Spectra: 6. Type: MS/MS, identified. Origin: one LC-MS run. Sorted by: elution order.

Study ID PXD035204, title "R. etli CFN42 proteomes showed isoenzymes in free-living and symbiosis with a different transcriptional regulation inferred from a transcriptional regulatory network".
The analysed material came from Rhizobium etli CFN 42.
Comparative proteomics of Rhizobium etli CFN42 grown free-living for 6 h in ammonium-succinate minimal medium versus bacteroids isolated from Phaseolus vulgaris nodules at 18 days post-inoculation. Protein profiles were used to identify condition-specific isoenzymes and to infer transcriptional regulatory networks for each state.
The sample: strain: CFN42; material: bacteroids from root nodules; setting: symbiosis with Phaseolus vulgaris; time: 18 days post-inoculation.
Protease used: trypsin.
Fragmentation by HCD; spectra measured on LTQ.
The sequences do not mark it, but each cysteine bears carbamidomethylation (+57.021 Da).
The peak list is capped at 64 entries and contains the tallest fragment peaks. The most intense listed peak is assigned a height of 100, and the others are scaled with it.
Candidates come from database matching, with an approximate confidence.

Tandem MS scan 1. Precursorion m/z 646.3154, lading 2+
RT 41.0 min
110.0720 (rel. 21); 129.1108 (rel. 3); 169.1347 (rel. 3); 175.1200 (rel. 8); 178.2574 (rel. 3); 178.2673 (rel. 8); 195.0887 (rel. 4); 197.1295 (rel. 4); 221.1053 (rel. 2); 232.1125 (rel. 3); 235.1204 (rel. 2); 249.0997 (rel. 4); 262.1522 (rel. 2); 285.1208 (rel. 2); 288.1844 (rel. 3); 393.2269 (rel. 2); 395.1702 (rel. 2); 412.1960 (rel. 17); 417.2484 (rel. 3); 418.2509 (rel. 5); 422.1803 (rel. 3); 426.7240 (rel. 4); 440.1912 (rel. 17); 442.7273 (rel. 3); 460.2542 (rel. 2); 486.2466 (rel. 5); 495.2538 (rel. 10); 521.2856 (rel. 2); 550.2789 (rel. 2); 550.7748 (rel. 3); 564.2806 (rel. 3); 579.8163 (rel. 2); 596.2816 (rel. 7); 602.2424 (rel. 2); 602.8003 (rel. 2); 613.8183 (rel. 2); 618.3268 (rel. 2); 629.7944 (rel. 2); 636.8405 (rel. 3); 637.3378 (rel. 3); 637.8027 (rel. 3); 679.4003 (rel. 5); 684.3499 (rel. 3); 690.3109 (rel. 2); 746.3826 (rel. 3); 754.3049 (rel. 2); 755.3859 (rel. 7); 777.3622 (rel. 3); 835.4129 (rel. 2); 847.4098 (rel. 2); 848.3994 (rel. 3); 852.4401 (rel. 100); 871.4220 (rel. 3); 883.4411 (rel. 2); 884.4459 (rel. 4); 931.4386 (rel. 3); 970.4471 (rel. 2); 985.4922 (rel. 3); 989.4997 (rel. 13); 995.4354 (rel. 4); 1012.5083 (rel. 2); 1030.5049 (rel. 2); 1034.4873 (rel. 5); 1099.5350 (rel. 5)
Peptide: SSQHPAYQAFR
Confidence: 0.99
Elemental formula: C57H82N18O17 | Matched intensity: 62% | Source protein: Hypothetical conserved protein (RHE_CH02496, Q2K7B3) | Taxon: Rhizobium etli | Precursor neutral mass: 1290.616 Da
Peaks accounted for:
852.4401	y(7)
110.0720	imm H
412.1960	a(4)
440.1912	b(4)
989.4997	y(8)
495.2538	y(8) 2+
175.1200	y(1)
755.3859	y(6)
426.7240	y(7) 2+
684.3499	y(5)
550.7748	y(9)-NH3 2+
637.8027	precursor-NH3 2+
422.1803	b(4)-H2O
835.4129	y(7)-NH3
285.1208	b(3)-H2O
521.2856	y(4)
235.1204	internal HP
970.4471	b(9)
602.8003	y(10) 2+
393.2269	y(3)

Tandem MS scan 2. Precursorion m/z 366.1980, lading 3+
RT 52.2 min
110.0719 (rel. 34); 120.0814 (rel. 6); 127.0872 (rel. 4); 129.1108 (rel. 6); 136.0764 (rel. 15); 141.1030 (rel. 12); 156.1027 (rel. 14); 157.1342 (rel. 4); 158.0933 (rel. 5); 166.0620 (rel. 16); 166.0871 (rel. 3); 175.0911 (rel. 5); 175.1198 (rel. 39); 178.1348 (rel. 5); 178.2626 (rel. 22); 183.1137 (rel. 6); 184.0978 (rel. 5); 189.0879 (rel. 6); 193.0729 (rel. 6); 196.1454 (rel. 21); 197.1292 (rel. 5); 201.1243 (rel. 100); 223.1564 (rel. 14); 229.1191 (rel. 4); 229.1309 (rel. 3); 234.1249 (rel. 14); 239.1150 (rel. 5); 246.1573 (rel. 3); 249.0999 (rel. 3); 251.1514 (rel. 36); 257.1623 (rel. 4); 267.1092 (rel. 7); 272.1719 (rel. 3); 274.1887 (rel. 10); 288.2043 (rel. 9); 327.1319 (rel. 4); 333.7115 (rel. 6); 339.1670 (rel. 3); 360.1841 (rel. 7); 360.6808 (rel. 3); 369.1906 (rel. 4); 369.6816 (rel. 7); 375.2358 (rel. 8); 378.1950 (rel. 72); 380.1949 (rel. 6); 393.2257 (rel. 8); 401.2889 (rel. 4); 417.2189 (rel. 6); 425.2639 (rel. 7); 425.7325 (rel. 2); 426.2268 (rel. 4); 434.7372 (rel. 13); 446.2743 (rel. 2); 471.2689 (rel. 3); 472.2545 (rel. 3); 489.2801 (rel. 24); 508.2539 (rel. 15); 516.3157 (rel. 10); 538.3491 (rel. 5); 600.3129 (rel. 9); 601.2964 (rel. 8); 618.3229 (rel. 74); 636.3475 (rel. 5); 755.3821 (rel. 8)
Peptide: DILHENTVR
Confidence: 0.99
Elemental formula: C46H77N15O16 | Matched intensity: 65% | Source protein: Hypothetical conserved protein (RHE_CH01830, Q2K963) | Taxon: Rhizobium etli | Precursor neutral mass: 1095.572 Da
Peaks accounted for:
201.1243	a(2)
618.3229	y(5)
378.1950	y(6) 2+
175.1198	y(1)
251.1514	internal LH
110.0719	imm H
489.2801	y(4)
223.1564	internal LH-CO
434.7372	y(7) 2+
274.1887	y(2)
600.3129	y(5)-H2O
601.2964	y(5)-NH3
755.3821	y(6)
375.2358	y(3)
267.1092	internal HE
369.6816	y(6)-NH3 2+
380.1949	internal LHE
158.0933	y(1)-NH3
239.1150	internal HE-CO
426.2268	y(7)-NH3 2+
257.1623	y(2)-NH3
229.1191	b(2)
369.1906	y(6)-H2O 2+
249.0999	internal HE-H2O
471.2689	y(4)-H2O
472.2545	y(4)-NH3
425.7325	y(7)-H2O 2+

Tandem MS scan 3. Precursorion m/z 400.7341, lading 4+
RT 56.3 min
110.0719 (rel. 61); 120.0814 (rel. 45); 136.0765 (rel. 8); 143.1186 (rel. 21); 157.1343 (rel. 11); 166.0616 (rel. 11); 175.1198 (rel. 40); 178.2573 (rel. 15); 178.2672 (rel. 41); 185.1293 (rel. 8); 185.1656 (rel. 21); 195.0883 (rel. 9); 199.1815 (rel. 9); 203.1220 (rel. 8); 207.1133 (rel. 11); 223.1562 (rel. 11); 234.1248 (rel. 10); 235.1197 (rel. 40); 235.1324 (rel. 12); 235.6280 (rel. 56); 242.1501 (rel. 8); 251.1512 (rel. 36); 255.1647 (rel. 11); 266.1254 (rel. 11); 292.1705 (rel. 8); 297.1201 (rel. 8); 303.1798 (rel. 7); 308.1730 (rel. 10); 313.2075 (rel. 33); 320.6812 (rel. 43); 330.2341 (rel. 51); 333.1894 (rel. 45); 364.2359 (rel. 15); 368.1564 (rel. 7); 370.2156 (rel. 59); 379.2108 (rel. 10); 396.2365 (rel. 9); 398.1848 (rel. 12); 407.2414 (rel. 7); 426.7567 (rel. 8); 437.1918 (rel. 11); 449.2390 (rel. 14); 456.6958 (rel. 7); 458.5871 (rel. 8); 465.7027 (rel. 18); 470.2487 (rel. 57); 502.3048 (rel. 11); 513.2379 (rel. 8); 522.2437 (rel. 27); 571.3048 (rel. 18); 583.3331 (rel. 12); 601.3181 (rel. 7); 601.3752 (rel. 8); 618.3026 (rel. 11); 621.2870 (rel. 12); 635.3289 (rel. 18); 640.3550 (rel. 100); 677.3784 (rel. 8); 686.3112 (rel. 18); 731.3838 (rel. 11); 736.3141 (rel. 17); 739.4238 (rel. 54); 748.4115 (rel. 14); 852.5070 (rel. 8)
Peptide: LLHQQGAIVGLHGTR
Confidence: 0.99
Elemental formula: C70H118N24O19 | Matched intensity: 56% | Source protein: 3-oxoacyl-[acyl-carrier-protein] reductase (fabG2, Q2KA90) | Taxon: Rhizobium etli | Precursor neutral mass: 1598.907 Da
Peaks accounted for:
640.3550	y(6)
110.0719	imm H
370.2156	y(7) 2+
470.2487	y(4)
235.6280	y(4) 2+
739.4238	y(7)
333.1894	y(3)
320.6812	y(6) 2+
175.1198	y(1)
251.1512	internal LH
364.2359	b(3)
748.4115	b(7)
583.3331	y(5)
157.1343	internal AI-CO
266.1254	internal HQ
731.3838	b(7)-NH3
223.1562	internal LH-CO
308.1730	internal GLH
379.2108	internal LHQ
195.0883	internal HG
199.1815	a(2)
852.5070	y(8)
677.3784	b(6)
458.5871	y(13) 3+
185.1293	internal AI
242.1501	internal GAI
426.7567	y(8) 2+
292.1705	y(5) 2+
407.2414	internal VGLH

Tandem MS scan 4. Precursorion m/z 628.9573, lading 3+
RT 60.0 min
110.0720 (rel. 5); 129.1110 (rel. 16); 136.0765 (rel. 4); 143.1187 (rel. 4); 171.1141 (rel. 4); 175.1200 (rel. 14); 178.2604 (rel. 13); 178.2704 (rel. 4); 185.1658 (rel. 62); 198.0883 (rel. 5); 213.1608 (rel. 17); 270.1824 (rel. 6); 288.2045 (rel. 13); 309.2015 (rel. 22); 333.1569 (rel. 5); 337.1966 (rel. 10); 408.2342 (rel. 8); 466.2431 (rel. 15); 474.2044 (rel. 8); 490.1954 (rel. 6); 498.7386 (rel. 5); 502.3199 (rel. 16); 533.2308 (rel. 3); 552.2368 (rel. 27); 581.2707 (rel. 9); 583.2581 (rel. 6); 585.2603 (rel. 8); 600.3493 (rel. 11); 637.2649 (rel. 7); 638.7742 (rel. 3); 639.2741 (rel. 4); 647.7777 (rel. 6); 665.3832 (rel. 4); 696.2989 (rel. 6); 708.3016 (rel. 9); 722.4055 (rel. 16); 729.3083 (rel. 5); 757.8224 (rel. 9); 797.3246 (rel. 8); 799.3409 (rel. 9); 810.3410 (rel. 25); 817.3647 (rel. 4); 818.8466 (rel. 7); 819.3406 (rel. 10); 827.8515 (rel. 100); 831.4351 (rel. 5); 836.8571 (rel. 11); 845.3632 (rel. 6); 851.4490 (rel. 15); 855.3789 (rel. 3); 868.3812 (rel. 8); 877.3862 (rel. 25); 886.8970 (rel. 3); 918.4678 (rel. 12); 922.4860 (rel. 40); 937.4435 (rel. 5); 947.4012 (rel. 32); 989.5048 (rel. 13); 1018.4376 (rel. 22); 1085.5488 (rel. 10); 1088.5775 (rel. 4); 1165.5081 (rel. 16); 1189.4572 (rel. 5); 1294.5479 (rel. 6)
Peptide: IVGTGYEFAHNDDYQR
Confidence: 0.99
Elemental formula: C83H117N23O28 | Matched intensity: 53% | Source protein: Nitrogenase protein alpha chain (RHE_PD00307, Q8KIP2) | Taxon: Rhizobium etli | Precursor neutral mass: 1883.850 Da
Peaks accounted for:
827.8515	y(14)-H2O 2+
185.1658	a(2)
947.4012	y(7)
877.3862	y(15)-H2O 2+
810.3410	y(6)
1018.4376	y(8)
213.1608	b(2)
1165.5081	y(9)
466.2431	y(3)
175.1200	y(1)
836.8571	y(14) 2+
799.3409	y(13)-H2O 2+
757.8224	y(12) 2+
581.2707	y(4)
474.2044	y(7) 2+
583.2581	y(9) 2+
1294.5479	y(10)
696.2989	y(5)
647.7777	y(10) 2+
270.1824	b(3)
729.3083	y(11) 2+
110.0720	imm H
639.2741	y(10)-H2O 2+ M+1
136.0765	imm Y
638.7742	y(10)-H2O 2+

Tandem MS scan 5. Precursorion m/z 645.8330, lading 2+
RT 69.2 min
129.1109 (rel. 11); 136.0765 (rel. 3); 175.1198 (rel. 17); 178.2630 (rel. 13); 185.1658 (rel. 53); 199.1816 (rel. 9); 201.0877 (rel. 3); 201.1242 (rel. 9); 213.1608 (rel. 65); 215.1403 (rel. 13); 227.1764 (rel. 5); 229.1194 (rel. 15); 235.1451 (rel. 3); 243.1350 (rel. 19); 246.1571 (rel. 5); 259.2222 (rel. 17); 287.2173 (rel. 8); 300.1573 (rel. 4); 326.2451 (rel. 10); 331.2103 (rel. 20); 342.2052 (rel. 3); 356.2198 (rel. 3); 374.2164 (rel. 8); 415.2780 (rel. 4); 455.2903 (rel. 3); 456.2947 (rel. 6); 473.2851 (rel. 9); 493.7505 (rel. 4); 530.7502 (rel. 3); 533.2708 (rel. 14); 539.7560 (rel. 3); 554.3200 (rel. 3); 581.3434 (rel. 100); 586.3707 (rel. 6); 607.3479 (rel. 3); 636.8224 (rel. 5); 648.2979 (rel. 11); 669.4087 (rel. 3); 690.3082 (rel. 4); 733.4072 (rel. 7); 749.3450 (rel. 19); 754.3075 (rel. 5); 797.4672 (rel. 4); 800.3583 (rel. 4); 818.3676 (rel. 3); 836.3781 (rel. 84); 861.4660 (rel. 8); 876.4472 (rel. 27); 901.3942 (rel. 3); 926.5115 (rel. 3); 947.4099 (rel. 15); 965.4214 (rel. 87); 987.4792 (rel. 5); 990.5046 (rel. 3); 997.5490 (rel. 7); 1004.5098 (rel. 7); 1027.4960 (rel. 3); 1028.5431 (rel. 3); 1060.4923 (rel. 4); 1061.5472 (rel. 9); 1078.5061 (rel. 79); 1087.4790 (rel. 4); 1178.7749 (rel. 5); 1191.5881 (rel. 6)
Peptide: VLIESTDSDGVR
Confidence: 0.99
Elemental formula: C53H91N15O22 | Matched intensity: 61% | Source protein: Citramalate synthase (leuA1, Q2KAB4) | Taxon: Rhizobium etli | Precursor neutral mass: 1289.651 Da
Peaks accounted for:
965.4214	y(9)
836.3781	y(8)
1078.5061	y(10)
213.1608	b(2)
185.1658	a(2)
331.2103	y(3)
749.3450	y(7)
243.1350	internal IE
175.1198	y(1)
947.4099	y(9)-H2O
533.2708	y(5)
215.1403	internal IE-CO
648.2979	y(6)
326.2451	b(3)
199.1816	internal LI-CO
1191.5881	y(11)
636.8224	precursor-H2O 2+
227.1764	internal LI
1060.4923	y(10)-H2O
455.2903	b(4)
530.7502	y(10)-H2O 2+
818.3676	y(8)-H2O
539.7560	y(10) 2+
356.2198	internal LIE
Another precursor seems to contribute: VEAEQM[Oxidation]IVQAR, 2+, precursor 645.33. Ions: b(2) 229.1194, y(2) 246.1571, b(3) 300.1573, y(3) 374.2164, y(4) 473.2851, y(5) 586.3707, y(6) 733.4072, y(7) 861.4660, y(8) 990.5046, y(9) 1061.5472

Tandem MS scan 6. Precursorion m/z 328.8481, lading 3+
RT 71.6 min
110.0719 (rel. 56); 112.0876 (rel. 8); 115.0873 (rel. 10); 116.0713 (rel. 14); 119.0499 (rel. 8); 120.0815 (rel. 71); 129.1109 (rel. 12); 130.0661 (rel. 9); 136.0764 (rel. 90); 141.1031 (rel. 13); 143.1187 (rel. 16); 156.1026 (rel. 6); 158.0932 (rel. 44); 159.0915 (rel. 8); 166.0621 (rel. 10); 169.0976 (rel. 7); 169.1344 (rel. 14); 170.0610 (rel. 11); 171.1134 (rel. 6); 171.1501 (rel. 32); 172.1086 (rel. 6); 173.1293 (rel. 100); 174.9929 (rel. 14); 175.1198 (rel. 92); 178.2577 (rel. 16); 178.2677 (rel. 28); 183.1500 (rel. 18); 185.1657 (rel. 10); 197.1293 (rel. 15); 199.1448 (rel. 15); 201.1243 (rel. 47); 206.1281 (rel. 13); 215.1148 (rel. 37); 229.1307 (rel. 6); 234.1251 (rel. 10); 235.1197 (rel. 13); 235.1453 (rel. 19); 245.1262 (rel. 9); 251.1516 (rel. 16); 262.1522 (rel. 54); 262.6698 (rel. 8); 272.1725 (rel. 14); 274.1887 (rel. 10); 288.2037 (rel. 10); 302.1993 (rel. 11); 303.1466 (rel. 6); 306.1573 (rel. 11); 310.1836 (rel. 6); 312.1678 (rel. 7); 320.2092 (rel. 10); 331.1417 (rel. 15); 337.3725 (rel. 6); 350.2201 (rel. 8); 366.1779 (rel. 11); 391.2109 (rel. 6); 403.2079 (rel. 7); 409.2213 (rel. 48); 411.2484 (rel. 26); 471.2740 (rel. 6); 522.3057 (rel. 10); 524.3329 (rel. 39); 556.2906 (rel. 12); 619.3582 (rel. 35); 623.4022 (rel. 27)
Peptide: DIHPIFSR
Confidence: 0.98
Elemental formula: C45H69N13O12 | Matched intensity: 37% | Source protein: Ribonuclease E (rne, Q2K9P2) | Taxon: Rhizobium etli | Precursor neutral mass: 983.522 Da
Peaks accounted for:
175.1198	y(1)
120.0815	imm F
110.0719	imm H
262.1522	y(2)
409.2213	y(3)
201.1243	a(2)
158.0932	y(1)-NH3
619.3582	y(5)
366.1779	b(3)
522.3057	y(4)
245.1262	y(2)-NH3
112.0876	imm R-NH3
310.1836	y(5) 2+
391.2109	y(3)-H2O